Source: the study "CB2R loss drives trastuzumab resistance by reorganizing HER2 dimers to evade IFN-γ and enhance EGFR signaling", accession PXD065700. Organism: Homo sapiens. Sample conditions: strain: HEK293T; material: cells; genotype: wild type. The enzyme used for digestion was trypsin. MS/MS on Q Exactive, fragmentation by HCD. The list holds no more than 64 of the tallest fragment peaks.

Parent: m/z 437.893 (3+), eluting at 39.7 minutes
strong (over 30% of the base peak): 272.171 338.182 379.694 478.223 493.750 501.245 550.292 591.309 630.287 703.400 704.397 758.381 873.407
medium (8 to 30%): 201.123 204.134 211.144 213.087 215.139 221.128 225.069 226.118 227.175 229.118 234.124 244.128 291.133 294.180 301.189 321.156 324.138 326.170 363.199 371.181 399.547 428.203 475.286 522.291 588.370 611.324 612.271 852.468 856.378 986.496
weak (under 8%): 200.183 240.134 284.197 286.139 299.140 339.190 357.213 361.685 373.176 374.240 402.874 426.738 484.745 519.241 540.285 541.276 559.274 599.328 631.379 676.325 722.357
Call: DPLIDKEYYR - almost certain
Elemental formula: C60H90N14O19
Bond coverage: 8 of 9
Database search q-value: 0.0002
Taxon: Homo sapiens
Neutral mass: 1310.657 Da
Residues the ladder does not order: Y9-R10
Identified fragments:
- y6, 873.407
- y4, 630.287
- y3, 501.245
- y5, 758.381
- y7^2, 493.750
- y5^2, 379.694
- y8^2, 550.292
- y2, 338.182
- b2, 213.087
- ID-28 internal, 201.123
- y7, 986.496
- ID internal, 229.118
- y9^3, 399.547
- y4-18, 612.271
- b3, 326.170
- DK internal, 244.128
- PL internal, 211.144
- y5-17^2, 371.181
- LI internal, 227.175
- y6-18^2, 428.203
- y6-17, 856.378
- y2-17, 321.156
- y7-18^2, 484.745
- IDK internal, 357.213